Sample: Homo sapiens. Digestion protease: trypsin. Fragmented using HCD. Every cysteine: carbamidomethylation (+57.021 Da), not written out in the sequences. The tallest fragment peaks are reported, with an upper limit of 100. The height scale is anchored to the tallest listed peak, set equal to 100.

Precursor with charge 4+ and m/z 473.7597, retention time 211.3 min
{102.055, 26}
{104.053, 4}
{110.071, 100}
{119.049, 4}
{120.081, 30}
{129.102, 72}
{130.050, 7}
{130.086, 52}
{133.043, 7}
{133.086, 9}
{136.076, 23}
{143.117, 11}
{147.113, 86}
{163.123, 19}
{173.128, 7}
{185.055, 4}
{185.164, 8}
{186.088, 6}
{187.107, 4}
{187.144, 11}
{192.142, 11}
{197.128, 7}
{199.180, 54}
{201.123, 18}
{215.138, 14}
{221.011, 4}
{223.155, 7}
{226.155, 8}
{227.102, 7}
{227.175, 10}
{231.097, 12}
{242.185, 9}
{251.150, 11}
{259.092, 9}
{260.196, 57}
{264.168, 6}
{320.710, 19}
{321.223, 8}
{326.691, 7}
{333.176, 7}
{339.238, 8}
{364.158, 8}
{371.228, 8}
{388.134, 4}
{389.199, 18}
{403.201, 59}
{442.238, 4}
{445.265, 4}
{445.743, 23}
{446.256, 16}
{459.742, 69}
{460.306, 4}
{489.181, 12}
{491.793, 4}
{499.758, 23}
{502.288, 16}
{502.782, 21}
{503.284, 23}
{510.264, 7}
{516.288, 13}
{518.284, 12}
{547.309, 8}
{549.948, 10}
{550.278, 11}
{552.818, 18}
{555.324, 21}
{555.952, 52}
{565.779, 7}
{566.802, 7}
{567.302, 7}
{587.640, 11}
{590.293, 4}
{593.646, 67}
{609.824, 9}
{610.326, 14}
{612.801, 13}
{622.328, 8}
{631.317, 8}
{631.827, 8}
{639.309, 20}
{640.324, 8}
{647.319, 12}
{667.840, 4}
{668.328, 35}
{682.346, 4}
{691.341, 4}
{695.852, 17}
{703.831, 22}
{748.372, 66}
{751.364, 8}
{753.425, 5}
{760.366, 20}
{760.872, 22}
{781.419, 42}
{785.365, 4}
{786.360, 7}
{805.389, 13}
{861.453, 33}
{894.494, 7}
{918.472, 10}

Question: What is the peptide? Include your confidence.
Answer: LLGREVPEHITEEELK
Estimated probability: 99%

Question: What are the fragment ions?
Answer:
imm. E	102.055
imm. H	110.071
y1-H2O	129.102
y1-NH3	130.086
y1	147.113
a2	199.180
b2	227.175
y2-H2O	242.185
y2	260.196
int. PEH	364.158
y3-H2O	371.228
int. EEE	388.134
int. GREV	442.238
int. TEEE	489.181
y8^2+	499.758
b9^2+	516.288
y4	518.284
y14^3+	555.952
y15^3+	593.646
y10^2+	612.801
y5	647.319
y6	748.372
y7	861.453
b8	894.494

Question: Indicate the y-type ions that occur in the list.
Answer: y1, y2, y4, y5, y6, y7, y8, y10, y14 and y15.

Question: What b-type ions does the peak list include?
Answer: b2, b8 and b9.

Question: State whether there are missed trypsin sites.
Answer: missed=1; after R4.

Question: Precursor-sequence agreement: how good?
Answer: Computed m/z 473.7585, giving +2.4 ppm error.